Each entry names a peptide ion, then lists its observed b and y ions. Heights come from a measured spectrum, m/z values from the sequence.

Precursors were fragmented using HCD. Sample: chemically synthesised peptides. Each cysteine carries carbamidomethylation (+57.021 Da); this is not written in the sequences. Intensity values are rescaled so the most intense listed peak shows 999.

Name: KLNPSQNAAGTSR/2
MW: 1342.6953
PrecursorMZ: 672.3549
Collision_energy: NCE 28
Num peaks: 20
175.1190 46 y(1)
242.1863 93 b(2)
262.1510 15 y(2)
356.2292 319 b(3)
420.2201 60 y(4)
491.2572 60 y(5)
491.2592 60 b(10)(2+)
494.7440 219 y(10)(2+)
540.3140 17 b(5)
551.7654 312 y(11)(2+)
562.2944 46 y(6)
608.3074 33 y(12)(2+)
668.3726 15 b(6)
676.3373 123 y(7)
804.3959 72 y(8)
891.4279 84 y(9)
924.4897 41 b(9)
988.4807 999 y(10)
1102.5236 434 y(11)
1215.6077 191 y(12)

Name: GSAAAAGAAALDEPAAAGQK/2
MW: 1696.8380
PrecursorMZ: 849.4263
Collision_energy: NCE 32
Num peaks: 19
147.1128 237 y(1)
216.0979 220 b(3)
275.1714 129 y(2)
287.1350 297 b(4)
332.1928 199 y(3)
358.1721 237 b(5)
403.2299 263 y(4)
429.2092 129 b(6)
474.2671 167 y(5)
486.2307 178 b(7)
557.2678 198 b(8)
642.3569 999 y(7)
771.3995 250 y(8)
886.4265 452 y(9)
999.5106 384 y(10)
1070.5476 472 y(11)
1141.5848 524 y(12)
1212.6219 210 y(13)
1269.6433 429 y(14)

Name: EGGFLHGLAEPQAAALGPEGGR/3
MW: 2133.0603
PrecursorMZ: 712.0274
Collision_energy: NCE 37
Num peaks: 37
175.1190 105 y(1)
187.0713 20 b(2)
232.1404 20 y(2)
244.0928 19 b(3)
258.1323 104 y(5)(2+)
286.6430 19 y(6)(2+)
289.1619 287 y(3)
343.1850 13 y(7)(2+)
391.1612 32 b(4)
418.2045 53 y(4)
441.7271 10 b(9)(2+)
504.2453 13 b(5)
506.2484 27 b(10)(2+)
515.2573 379 y(5)
554.7747 69 b(11)(2+)
562.2964 18 y(12)(2+)
572.2787 999 y(6)
618.8040 88 b(12)(2+)
641.3042 105 b(6)
654.3226 95 b(13)(2+)
685.3628 391 y(7)
689.8411 21 b(14)(2+)
698.3256 83 b(7)
725.3597 5 b(15)(2+)
756.3999 328 y(8)
810.4125 12 b(17)(2+)
811.4097 116 b(8)
827.4370 269 y(9)
882.4468 184 b(9)
898.4741 222 y(10)
1011.4894 409 b(10)
1026.5327 28 y(11)
1108.5422 18 b(11)
1123.5854 25 y(12)
1236.6007 15 b(12)
1307.6378 7 b(13)
1378.6750 7 b(14)

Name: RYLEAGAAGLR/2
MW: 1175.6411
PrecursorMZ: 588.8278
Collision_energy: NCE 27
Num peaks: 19
175.1190 999 y(1)
320.1717 128 b(2)
345.2245 72 y(3)
381.2007 91 b(7)(2+)
416.7192 80 b(8)(2+)
433.2558 90 b(3)
445.2299 198 b(9)(2+)
544.3202 121 y(6)
562.2984 707 b(4)
615.3573 931 y(7)
633.3355 125 b(5)
690.3569 155 b(6)
744.3999 259 y(8)
761.3940 314 b(7)
832.4312 453 b(8)
857.4839 400 y(9)
889.4526 663 b(9)
1002.5367 910 b(10)
1020.5472 896 y(10)

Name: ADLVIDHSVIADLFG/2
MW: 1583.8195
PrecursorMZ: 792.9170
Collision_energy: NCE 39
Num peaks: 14
187.0713 263 b(2)
223.1077 284 y(2)
300.1554 999 b(3)
399.2238 337 b(4)
426.2165 9 b(8)(2+)
512.3079 84 b(5)
627.3348 20 b(6)
643.3430 10 y(12)(2+)
764.3937 86 b(7)
851.4258 150 b(8)
950.4942 92 b(9)
1063.5782 65 b(10)
1134.6154 14 b(11)
1249.6423 85 b(12)

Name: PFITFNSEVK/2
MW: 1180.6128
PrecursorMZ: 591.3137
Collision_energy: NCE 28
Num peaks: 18
147.1128 95 y(1)
245.1284 999 b(2)
246.1812 124 y(2)
358.2125 295 b(3)
375.2238 17 y(3)
459.2602 91 b(4)
462.2558 45 y(4)
469.2531 30 y(8)(2+)
542.7873 15 y(9)(2+)
576.2988 102 y(5)
606.3286 28 b(5)
720.3715 28 b(6)
723.3672 226 y(6)
824.4149 725 y(7)
936.4462 48 b(8)
937.4989 953 y(8)
1035.5145 23 b(9)
1084.5674 286 y(9)

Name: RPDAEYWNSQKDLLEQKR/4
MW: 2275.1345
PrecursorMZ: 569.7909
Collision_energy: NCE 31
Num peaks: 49
175.1190 195 y(1)
216.1399 74 y(3)(2+)
254.1611 94 b(2)
280.6612 41 y(4)(2+)
285.1375 23 b(5)(2+)
303.2139 104 y(2)
337.2032 110 y(5)(2+)
343.8732 4 y(8)(3+)
366.6692 32 b(6)(2+)
369.1881 172 b(3)
393.7452 202 y(6)(2+)
415.5701 72 y(10)(3+)
431.2725 289 y(3)
440.2252 230 b(4)
451.2587 42 y(7)(2+)
453.5844 97 y(11)(3+)
459.2178 41 b(11)(3+)
459.7089 97 b(7)(2+)
497.5602 6 b(12)(3+)
515.3062 181 y(8)(2+)
515.6108 106 y(12)(3+)
516.7303 30 b(8)(2+)
560.3151 571 y(4)
569.2678 999 b(5)
569.9653 270 y(13)(3+)
579.3355 96 y(9)(2+)
622.8515 578 y(10)(2+)
636.6585 7 y(15)(3+)
673.3992 203 y(5)
679.8730 897 y(11)(2+)
688.3231 18 b(11)(2+)
701.3482 13 b(17)(3+)
707.3517 25 y(17)(3+)
732.3311 932 b(6)
745.8366 332 b(12)(2+)
772.9126 283 y(12)(2+)
786.4832 88 y(6)
802.3786 155 b(13)(2+)
854.4443 71 y(13)(2+)
858.9207 22 b(14)(2+)
901.5101 129 y(7)
918.4105 113 b(7)
923.4420 13 b(15)(2+)
1029.6051 52 y(8)
1032.4534 40 b(8)
1119.4854 11 b(9)
1157.6637 8 y(9)
1244.6957 10 y(10)
1247.5439 28 b(10)

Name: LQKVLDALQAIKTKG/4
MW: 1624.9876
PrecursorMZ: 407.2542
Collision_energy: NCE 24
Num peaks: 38
204.1343 74 y(2)
217.1421 18 y(4)(2+)
235.1603 16 b(4)(2+)
242.1499 283 b(2)
273.6841 52 y(5)(2+)
286.8517 18 y(8)(3+)
291.7023 89 b(5)(2+)
305.1819 141 y(3)
309.2027 74 y(6)(2+)
310.5308 35 y(9)(3+)
348.8731 31 y(10)(3+)
349.2158 167 b(6)(2+)
370.2449 79 b(3)
373.2320 264 y(7)(2+)
384.7343 108 b(7)(2+)
386.5678 71 y(11)(3+)
429.7740 357 y(8)(2+)
433.2769 326 y(4)
441.2764 25 b(8)(2+)
462.2889 999 y(13)(3+)
465.2926 581 y(9)(2+)
469.3133 257 b(4)
504.9751 715 y(14)(3+)
505.3057 648 b(9)(2+)
522.8060 994 y(10)(2+)
540.8242 22 b(10)(2+)
546.3610 204 y(5)
579.3481 357 y(11)(2+)
582.3973 30 b(5)
617.3981 391 y(6)
628.8823 287 y(12)(2+)
692.9297 20 y(13)(2+)
697.4243 24 b(6)
745.4567 199 y(7)
768.4614 68 b(7)
858.5407 24 y(8)
881.5455 18 b(8)
1044.6047 14 y(10)

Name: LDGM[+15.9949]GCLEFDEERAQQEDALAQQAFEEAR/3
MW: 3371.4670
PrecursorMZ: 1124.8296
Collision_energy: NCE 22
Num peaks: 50
175.1190 166 y(1)
229.1183 40 b(2)
246.1561 210 y(2)
286.1397 70 b(3)
375.1987 179 y(3)
433.1751 216 b(4)
489.7356 25 y(8)(2+)
490.1966 35 b(5)
504.2412 222 y(4)
525.2542 11 y(9)(2+)
581.7962 32 y(10)(2+)
650.2272 109 b(6)
651.3097 240 y(5)
722.3468 315 y(6)
739.3495 26 y(13)(2+)
763.3113 103 b(7)
784.8214 16 b(13)(2+)
803.3788 63 y(14)(2+)
820.3400 33 b(14)(2+)
850.4053 294 y(7)
867.4081 54 y(15)(2+)
884.3693 109 b(15)(2+)
892.3539 169 b(8)
902.9266 23 y(16)(2+)
948.3986 90 b(16)(2+)
978.4639 435 y(8)
980.9772 111 y(17)(2+)
1012.9199 100 b(17)(2+)
1039.4224 80 b(9)
1045.4985 78 y(18)(2+)
1049.5011 999 y(9)
1070.4333 154 b(18)(2+)
1105.9519 200 b(19)(2+)
1110.0198 101 y(19)(2+)
1154.4492 137 b(10)
1167.5333 165 y(20)(2+)
1198.0125 137 b(21)(2+)
1233.6222 130 y(11)
1241.0675 234 y(21)(2+)
1262.0417 76 b(22)(2+)
1283.4918 30 b(11)
1305.5887 181 y(22)(2+)
1348.6492 100 y(12)
1361.5896 33 b(24)(2+)
1362.1309 211 y(23)(2+)
1412.5344 27 b(12)
1435.1238 20 b(25)(2+)
1470.6569 79 y(25)(2+)
1477.6918 57 y(13)
1605.7504 31 y(14)

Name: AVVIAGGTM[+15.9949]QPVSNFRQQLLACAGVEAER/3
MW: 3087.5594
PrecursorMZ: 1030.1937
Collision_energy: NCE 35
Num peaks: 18
171.1128 828 b(2)
175.1190 360 y(1)
270.1812 999 b(3)
304.1616 65 y(2)
375.1987 191 y(3)
383.2653 175 b(4)
504.2412 66 y(4)
660.3311 93 y(6)
874.4490 127 y(15)(2+)
891.3989 168 y(8)
931.4705 109 y(16)(2+)
962.4360 229 y(9)
974.9865 249 y(17)(2+)
1073.0471 696 y(19)(2+)
1075.5200 161 y(10)
1137.0764 148 y(20)(2+)
1318.1394 273 y(24)(2+)
1353.6580 167 y(25)(2+)

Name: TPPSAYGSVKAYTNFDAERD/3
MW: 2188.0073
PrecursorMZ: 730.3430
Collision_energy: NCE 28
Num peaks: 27
134.0448 15 y(1)
199.1077 200 b(2)
290.1459 14 y(2)
296.1605 15 b(3)
383.1925 10 b(4)
419.1885 21 y(3)
454.2296 18 b(5)
484.2094 6 y(8)(2+)
490.2256 56 y(4)
530.2771 8 b(11)(2+)
605.2526 45 y(5)
617.2930 16 b(6)
665.3071 29 y(11)(2+)
752.3210 34 y(6)
758.3574 15 y(13)(2+)
786.8681 76 y(14)(2+)
860.4149 16 b(9)
866.3639 44 y(7)
868.3997 115 y(15)(2+)
903.9183 61 y(16)(2+)
947.4343 119 y(17)(2+)
967.4116 74 y(8)
995.9607 999 y(18)(2+)
1044.4871 21 y(19)(2+)
1130.4749 59 y(9)
1201.5120 77 y(10)
1329.6069 21 y(11)

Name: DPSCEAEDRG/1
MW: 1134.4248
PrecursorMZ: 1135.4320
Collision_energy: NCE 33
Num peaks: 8
232.1404 132 y(2)
347.1674 50 y(3)
547.2471 56 y(5)
589.1923 21 b(5)
660.2294 17 b(6)
836.3203 14 y(7)
923.3524 22 y(8)
1020.4051 999 y(9)